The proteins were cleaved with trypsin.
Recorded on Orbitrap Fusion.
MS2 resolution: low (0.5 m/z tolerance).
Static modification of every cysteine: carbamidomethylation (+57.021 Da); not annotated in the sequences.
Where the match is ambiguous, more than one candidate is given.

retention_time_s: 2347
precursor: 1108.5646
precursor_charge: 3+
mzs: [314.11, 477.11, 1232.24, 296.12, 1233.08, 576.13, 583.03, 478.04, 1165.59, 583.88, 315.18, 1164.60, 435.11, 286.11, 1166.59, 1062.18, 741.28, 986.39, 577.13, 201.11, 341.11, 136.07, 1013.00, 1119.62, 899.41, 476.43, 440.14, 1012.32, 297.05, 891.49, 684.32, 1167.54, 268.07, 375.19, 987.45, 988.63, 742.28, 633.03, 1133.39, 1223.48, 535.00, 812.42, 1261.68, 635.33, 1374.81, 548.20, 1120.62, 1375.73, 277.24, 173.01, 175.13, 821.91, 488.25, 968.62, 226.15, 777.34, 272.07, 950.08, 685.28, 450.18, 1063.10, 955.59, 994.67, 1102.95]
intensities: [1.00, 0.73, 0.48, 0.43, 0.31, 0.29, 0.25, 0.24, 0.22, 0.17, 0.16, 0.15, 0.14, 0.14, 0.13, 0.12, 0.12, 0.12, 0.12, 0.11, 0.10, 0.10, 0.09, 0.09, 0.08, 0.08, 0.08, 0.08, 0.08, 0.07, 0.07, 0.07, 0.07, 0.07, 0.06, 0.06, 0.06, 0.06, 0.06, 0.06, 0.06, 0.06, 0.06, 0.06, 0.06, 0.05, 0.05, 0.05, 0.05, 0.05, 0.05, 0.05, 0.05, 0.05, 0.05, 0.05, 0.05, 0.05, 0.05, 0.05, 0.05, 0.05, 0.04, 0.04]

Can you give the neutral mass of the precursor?
The neutral mass is 3322.672 Da, from (m/z − 1.00728) × 3.

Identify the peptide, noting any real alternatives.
{"(ac)-ASLYVGDLPQDVNESGLFDKFSSAGPVLSIR": 0.99}

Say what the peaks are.
  136.07 Y immonium
  173.01 a2
  175.13 y1
  201.11 b2
  286.11 a3
  296.12 b3-H2O
  314.11 b3
  375.19 y3
  450.18 y9++
  477.11 b4
  478.04 b4 13C
  488.25 y4
  548.20 a5
  576.13 b5
  577.13 b5 13C
  633.03 b6
  684.32 y6
  741.28 y7
  742.28 y7 13C
  812.42 y8
  899.41 y9
  955.59 y18++
  986.39 y10
  987.45 y10 13C
  1013.00 y19++
  1062.18 y20++
  1119.62 y21++
  1133.39 y11
  1232.24 y23++
  1261.68 y12
  1374.81 y26++

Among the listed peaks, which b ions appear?
b2, b3, b4, b5 and b6.

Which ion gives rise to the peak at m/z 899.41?
What appears at m/z 899.41 is y9, namely the last 9 residues (SAGPVLSIR), charge 1+.